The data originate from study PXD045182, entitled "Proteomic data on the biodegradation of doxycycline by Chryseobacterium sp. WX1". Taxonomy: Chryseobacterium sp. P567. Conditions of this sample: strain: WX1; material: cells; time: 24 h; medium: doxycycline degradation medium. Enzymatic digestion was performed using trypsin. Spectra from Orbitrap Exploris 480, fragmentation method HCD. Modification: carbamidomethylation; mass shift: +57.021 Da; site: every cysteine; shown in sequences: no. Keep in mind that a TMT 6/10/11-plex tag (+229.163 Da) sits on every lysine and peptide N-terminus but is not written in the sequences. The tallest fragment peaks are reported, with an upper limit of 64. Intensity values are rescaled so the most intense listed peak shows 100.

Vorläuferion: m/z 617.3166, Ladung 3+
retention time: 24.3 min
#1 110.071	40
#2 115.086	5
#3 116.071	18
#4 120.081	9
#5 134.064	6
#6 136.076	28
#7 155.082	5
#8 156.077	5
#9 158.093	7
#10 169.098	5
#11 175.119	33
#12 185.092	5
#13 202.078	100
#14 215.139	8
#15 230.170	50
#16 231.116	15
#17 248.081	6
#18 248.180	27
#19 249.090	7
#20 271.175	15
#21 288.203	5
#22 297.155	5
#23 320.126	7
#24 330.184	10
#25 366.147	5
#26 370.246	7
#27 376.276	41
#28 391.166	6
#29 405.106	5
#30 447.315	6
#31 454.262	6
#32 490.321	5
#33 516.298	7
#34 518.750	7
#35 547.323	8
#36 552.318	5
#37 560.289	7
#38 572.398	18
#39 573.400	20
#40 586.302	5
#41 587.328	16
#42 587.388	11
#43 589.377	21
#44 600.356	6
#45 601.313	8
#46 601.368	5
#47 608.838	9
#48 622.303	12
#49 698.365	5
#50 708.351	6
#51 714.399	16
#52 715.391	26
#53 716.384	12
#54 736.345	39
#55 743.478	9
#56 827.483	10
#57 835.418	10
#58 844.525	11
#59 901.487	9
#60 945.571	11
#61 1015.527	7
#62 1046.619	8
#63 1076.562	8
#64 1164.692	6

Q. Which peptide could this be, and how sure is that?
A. YN[Deamidated]GGNVNSVQNALNR
How sure: fairly high, 90%

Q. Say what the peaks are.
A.
136.076	imm(Y)
158.093	y1-NH3
175.119	y1
230.170	cleaved tag
587.328	y5
622.303	b4
698.365	y6-NH3
708.351	a5
715.391	y6
736.345	b5
835.418	b6
901.487	y8
1015.527	y9

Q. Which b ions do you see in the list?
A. b4, b5 and b6.